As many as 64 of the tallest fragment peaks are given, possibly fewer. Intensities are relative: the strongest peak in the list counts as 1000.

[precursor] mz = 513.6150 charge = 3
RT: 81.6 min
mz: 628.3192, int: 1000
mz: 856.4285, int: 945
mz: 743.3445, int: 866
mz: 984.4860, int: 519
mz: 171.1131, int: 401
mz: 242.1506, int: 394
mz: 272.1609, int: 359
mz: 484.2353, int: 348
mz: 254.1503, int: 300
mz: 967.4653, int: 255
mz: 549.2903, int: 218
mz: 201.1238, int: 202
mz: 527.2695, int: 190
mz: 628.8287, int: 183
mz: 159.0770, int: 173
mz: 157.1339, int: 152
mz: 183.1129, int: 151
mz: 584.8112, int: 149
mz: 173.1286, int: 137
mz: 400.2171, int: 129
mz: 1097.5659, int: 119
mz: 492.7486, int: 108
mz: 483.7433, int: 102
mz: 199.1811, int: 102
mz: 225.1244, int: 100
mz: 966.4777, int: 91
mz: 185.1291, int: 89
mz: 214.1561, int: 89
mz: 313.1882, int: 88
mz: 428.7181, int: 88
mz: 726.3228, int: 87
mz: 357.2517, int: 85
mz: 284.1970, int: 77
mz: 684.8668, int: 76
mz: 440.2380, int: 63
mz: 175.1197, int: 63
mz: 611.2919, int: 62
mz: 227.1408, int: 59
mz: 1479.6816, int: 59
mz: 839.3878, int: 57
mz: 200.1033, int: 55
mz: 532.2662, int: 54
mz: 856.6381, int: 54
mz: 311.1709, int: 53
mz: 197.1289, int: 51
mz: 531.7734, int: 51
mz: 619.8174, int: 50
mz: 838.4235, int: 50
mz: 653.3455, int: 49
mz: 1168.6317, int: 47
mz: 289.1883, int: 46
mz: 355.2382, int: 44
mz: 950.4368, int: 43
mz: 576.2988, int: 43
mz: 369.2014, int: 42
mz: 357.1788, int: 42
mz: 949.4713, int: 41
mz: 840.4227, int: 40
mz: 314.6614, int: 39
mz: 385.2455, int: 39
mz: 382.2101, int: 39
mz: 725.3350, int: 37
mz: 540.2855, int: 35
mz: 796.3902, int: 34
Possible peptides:
* GLISALQLDTSAH(cam)R 0.90
Calculated monoisotopic mass: 1537.8213 Da
Mass error: +1.2 ppm
Matched intensity: 86%
Measured neutral mass: 1537.823 Da
Explained peaks:
mz: 628.3192, int: 1000 (y5)
mz: 856.4285, int: 945 (y7)
mz: 743.3445, int: 866 (y6)
mz: 984.4860, int: 519 (y8)
mz: 171.1131, int: 401 (b2)
mz: 242.1506, int: 394 (internal LQ)
mz: 272.1609, int: 359 (internal ISA)
mz: 484.2353, int: 348 (y8-NH3^2+)
mz: 254.1503, int: 300 (internal ISA-H2O)
mz: 967.4653, int: 255 (y8-NH3)
mz: 549.2903, int: 218 (y9^2+)
mz: 201.1238, int: 202 (internal IS)
mz: 527.2695, int: 190 (y4)
mz: 628.8287, int: 183 (?)
mz: 159.0770, int: 173 (internal SA)
mz: 157.1339, int: 152 (internal AL-CO)
mz: 183.1129, int: 151 (internal IS-H2O)
mz: 584.8112, int: 149 (y10^2+)
mz: 173.1286, int: 137 (internal IS-CO)
mz: 400.2171, int: 129 (internal SALQ)
mz: 1097.5659, int: 119 (y9)
mz: 492.7486, int: 108 (y8^2+)
mz: 483.7433, int: 102 (y8-H2O^2+)
mz: 199.1811, int: 102 (?)
mz: 225.1244, int: 100 (?)
mz: 966.4777, int: 91 (y8-H2O)
mz: 185.1291, int: 89 (internal AL)
mz: 214.1561, int: 89 (internal LQ-CO)
mz: 313.1882, int: 88 (internal ALQ)
mz: 428.7181, int: 88 (y7^2+)
mz: 726.3228, int: 87 (y6-NH3)
mz: 357.2517, int: 85 (?)
mz: 284.1970, int: 77 (b3)
mz: 684.8668, int: 76 (y12^2+)
mz: 440.2380, int: 63 (y3)
mz: 175.1197, int: 63 (y1)
mz: 611.2919, int: 62 (y5-NH3)
mz: 227.1408, int: 59 (?)
mz: 1479.6816, int: 59 (?)
mz: 839.3878, int: 57 (?)
mz: 200.1033, int: 55 (?)
mz: 532.2662, int: 54 (?)
mz: 856.6381, int: 54 (?)
mz: 311.1709, int: 53 (?)
mz: 197.1289, int: 51 (?)
mz: 531.7734, int: 51 (?)
mz: 619.8174, int: 50 (y11-NH3^2+)
mz: 838.4235, int: 50 (y7-H2O)
mz: 653.3455, int: 49 (?)
mz: 1168.6317, int: 47 (?)
mz: 289.1883, int: 46 (?)
mz: 355.2382, int: 44 (?)
mz: 950.4368, int: 43 (?)
mz: 576.2988, int: 43 (y10-NH3^2+)
mz: 369.2014, int: 42 (y2)
mz: 357.1788, int: 42 (internal QLD)
mz: 949.4713, int: 41 (?)
mz: 840.4227, int: 40 (?)
mz: 314.6614, int: 39 (y5^2+)
mz: 385.2455, int: 39 (internal LISA)
mz: 382.2101, int: 39 (?)
mz: 725.3350, int: 37 (y6-H2O)
mz: 540.2855, int: 35 (y9-H2O^2+)
mz: 796.3902, int: 34 (?)

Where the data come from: Material from Bombyx mori was analysed. Sample conditions: material: whole animal; time: egg, freshly laid (white); stage: egg. Peptides were produced with trypsin as the protease. Fragmentation was carried out by HCD, with Orbitrap Exploris 480 as the instrument.